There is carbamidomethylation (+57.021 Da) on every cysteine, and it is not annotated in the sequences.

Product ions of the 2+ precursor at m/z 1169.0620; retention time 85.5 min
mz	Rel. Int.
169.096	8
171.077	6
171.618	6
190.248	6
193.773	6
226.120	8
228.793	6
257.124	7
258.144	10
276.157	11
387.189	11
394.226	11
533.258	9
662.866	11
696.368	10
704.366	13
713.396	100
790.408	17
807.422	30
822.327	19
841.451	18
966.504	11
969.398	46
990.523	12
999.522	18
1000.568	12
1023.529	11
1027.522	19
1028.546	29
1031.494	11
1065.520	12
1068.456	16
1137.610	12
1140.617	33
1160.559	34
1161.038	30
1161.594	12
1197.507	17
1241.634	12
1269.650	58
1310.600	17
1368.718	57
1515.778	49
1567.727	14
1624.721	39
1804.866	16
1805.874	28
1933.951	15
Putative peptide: RSIAGIDQWLEVFCEQEEK
ID confidence: 0.99
Mods: only the fixed ones
Calculated mass: 2336.1107 Da
Error: -0.5 ppm
Bonds covered: 9 of 18
Measured neutral mass: 2336.109 Da
Peak identities:
mz,ion
258.144,y2-H2O+
276.157,y2+
387.189,y3-H2O+
533.258,y4+
696.368,b7-NH3+
713.396,b7+
822.327,y6+
841.451,b8+
969.398,y7+
1027.522,b9+
1031.494,b17++
1068.456,y8+
1140.617,b10+
1160.559,p-NH3++
1197.507,y9+
1269.650,b11+
1310.600,y10+
1368.718,b12+
1515.778,b13+
1624.721,y12+
1804.866,b15+
1805.874,b15+ isotope

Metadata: Sample species: Homo sapiens. Sample details: strain: U2OS; treatment: hydroxyurea; time: 24 h; extract: His10-SUMO-2 conjugate purification (denaturing). Digestion enzyme: trypsin. These are HCD spectra.